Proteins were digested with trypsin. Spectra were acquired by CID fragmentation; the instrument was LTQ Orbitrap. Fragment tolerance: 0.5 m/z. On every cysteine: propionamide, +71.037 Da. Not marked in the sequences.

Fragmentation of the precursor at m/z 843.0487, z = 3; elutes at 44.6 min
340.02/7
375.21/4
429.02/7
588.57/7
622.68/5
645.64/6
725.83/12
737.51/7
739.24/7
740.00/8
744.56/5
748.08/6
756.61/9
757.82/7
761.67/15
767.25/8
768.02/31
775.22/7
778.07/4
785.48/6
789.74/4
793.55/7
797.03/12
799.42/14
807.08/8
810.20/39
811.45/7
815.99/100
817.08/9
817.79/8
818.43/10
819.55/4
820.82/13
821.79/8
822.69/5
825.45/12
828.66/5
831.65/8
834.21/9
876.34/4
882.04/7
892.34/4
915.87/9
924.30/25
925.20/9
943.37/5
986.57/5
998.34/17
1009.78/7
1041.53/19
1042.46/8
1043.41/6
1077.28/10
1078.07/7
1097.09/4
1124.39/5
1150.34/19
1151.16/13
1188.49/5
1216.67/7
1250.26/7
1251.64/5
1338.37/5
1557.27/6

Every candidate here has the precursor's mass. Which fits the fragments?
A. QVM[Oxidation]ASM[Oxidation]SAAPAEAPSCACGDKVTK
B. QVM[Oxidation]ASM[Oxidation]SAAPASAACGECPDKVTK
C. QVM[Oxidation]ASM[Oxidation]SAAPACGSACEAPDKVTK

Candidate A.

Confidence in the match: very strong
Peaks accounted for:
y15^2+: 810.20
y18^2+: 924.30
y20^2+: 1041.53
y22^2+: 1150.34
y19^2+: 998.34
y14^2+ or y22-18^3+: 761.67
y13^2+: 725.83
b16^2+: 818.43
y21^2+ or b11: 1077.28
y18-18^2+ or y18-17^2+: 915.87
b7: 767.25
b12-18: 1188.49
b3: 375.21